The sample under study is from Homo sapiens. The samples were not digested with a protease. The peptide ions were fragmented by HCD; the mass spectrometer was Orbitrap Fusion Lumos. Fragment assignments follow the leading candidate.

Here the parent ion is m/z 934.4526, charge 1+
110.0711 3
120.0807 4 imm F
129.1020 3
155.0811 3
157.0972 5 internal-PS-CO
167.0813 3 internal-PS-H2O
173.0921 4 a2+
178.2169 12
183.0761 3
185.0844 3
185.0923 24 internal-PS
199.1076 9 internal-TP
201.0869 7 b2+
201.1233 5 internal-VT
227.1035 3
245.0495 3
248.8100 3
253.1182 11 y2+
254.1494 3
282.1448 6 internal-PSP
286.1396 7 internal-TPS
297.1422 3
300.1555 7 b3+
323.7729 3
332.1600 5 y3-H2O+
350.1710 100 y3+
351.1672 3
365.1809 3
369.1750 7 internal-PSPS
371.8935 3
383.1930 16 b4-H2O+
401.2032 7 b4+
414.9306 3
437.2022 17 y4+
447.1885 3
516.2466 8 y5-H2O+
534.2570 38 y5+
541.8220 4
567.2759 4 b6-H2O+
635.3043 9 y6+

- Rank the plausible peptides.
  EAVTPSPSF 0.99

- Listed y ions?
  y2, y3, y4, y5 and y6.

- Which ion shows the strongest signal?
  The peak at m/z 350.1710 is assigned to y3+, which represents the last 3 residues (PSF), charge 1+.

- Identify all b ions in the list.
  b2, b3 and b4.

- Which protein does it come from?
  DCC-interacting protein 13-alpha (APPL1, Q9UKG1), residues 396 to 404.